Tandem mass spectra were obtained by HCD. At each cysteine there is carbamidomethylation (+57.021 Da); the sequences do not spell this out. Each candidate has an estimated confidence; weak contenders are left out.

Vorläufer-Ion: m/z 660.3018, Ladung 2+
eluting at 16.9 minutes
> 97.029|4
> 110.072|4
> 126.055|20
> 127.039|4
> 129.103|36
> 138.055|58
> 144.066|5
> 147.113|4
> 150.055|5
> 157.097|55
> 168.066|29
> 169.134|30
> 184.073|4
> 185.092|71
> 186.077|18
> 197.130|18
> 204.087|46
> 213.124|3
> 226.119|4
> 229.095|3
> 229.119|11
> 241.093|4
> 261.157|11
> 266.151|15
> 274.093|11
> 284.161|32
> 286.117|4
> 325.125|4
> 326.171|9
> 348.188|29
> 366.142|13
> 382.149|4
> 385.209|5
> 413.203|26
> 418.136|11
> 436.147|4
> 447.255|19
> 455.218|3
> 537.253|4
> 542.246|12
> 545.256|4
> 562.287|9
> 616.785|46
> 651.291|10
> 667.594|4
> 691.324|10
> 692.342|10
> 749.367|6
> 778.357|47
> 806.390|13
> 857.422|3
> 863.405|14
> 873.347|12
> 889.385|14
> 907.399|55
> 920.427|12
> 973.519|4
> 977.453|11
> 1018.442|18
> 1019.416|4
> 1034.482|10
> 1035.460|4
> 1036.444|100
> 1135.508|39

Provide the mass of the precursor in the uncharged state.
1318.589 Da, from (m/z − 1.00728) × 2.

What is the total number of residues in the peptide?
A total of 12 residues.

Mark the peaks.
y1-H2O at 129.103, y1 at 147.113, a2 at 157.097, internal-PV-CO at 169.134, b2 at 185.092, internal-PV at 197.130, internal-VE at 229.119, y2 at 261.157, b3-H2O at 266.151, b3 at 284.161, internal-PVE at 326.171, y3 at 348.188, a4 at 385.209, b4 at 413.203, y4 at 447.255, b5 at 542.246, y5-NH3 at 545.256, y5 at 562.287, y11++ at 616.785, p-H2O++ at 651.291, y6 at 691.324, y7 at 778.357, b8 at 873.347, y8-H2O at 889.385, y8 at 907.399, y9-NH3 at 1019.416, y9 at 1036.444, y10 at 1135.508

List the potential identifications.
1) SPVEESEDVSNK, probability 99%

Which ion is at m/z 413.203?
Assignment for m/z 413.203: b4, i.e. the first 4 residues (SPVE), charge 1+.

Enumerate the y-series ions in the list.
y1, y2, y3, y4, y5, y6, y7, y8, y9, y10 and y11.